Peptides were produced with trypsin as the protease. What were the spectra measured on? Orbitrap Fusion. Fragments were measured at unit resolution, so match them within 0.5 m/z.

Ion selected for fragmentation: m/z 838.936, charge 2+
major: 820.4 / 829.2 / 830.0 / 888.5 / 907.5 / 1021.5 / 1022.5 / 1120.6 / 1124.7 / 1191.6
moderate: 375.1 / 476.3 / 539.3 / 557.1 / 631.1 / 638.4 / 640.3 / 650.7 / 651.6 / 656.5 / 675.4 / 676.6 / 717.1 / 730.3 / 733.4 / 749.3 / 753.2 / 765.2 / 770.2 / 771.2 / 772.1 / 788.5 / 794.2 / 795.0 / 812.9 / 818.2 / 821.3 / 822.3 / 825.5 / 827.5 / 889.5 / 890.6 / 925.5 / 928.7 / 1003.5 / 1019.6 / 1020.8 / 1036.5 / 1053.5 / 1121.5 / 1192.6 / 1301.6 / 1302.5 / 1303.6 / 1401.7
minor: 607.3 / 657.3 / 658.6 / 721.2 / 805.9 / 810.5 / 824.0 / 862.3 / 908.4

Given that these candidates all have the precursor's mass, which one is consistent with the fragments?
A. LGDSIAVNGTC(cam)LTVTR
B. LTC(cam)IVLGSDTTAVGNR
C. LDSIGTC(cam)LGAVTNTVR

A; LGDSIAVNGTC(cam)LTVTR.

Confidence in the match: almost certain, 99%
Peaks accounted for: y3+ 375.1; y4+ 476.3; b6-H2O+ 539.3; b6+ 557.1; b7-H2O+ 638.4; b7+ 656.5; y6+ 749.3; b9+ 827.5; parent-H2O++ 830.0; y8+ 907.5; y8+ isotope 908.4; b10+ 928.7; y9-H2O+ 1003.5; y9+ 1021.5; y9+ isotope 1022.5; y10+ 1120.6; y10+ isotope 1121.5; y11+ 1191.6; y11+ isotope 1192.6; b14+ 1401.7